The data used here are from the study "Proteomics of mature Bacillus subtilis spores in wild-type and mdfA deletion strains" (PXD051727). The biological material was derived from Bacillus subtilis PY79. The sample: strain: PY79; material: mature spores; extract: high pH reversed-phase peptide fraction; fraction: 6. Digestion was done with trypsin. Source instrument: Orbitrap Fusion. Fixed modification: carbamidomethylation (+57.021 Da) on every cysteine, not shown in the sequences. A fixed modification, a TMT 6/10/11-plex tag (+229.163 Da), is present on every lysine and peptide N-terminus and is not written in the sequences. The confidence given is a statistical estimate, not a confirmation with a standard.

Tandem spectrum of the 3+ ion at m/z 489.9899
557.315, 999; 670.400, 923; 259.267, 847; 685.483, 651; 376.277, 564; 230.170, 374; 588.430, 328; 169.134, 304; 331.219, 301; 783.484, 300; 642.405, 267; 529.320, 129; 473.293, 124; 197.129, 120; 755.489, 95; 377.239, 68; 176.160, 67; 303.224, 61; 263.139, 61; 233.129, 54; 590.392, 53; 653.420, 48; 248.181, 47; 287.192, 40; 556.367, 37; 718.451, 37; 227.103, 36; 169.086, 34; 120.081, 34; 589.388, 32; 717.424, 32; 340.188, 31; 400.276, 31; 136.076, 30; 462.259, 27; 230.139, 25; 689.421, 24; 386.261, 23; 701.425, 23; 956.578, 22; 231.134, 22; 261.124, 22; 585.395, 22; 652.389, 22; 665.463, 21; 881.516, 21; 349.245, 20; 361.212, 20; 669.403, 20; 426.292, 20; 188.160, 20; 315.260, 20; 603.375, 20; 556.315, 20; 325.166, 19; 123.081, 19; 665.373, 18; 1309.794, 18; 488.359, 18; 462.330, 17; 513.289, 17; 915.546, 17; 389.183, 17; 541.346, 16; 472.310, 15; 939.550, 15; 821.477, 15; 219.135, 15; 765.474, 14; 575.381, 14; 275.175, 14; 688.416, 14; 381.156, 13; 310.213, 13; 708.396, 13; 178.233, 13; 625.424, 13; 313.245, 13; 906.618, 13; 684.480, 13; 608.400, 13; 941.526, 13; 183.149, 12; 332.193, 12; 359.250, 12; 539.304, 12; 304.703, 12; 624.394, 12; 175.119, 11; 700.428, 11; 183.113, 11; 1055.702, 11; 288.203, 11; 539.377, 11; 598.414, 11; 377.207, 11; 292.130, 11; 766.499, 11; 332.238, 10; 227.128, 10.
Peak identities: 376.277: y1 +K, 588.430: y3 +VL, 685.483: y4 +P, 331.219: b1 +T, 557.315: b3 +PE, 670.400: b4 +L, 783.484: b5 +L, 359.250: y1-NH3, 539.304: b3-H2O, 652.389: b4-H2O, 765.474: b5-H2O, 303.224: a1, 400.276: a2, 529.320: a3, 642.405: a4, 755.489: a5, 169.134: internal PV-CO, 197.129: internal PV, 227.103: internal PE, 310.213: internal LPV, 340.188: internal PEL, 230.170: cleaved tag
Assignment: TPELLPVLK
Posterior probability: 99%
Formula: C64[13C]8H124N12[15N]2O17
Precursor mass error: +0.1 ppm
Backbone bonds with an ion: 6 of 8
Protein match: Protein YloV (yloV, O34751)
Species: Bacillus subtilis
Neutral mass: 1466.948 Da
Residues whose order the peaks leave open: P2-E3, V7-L8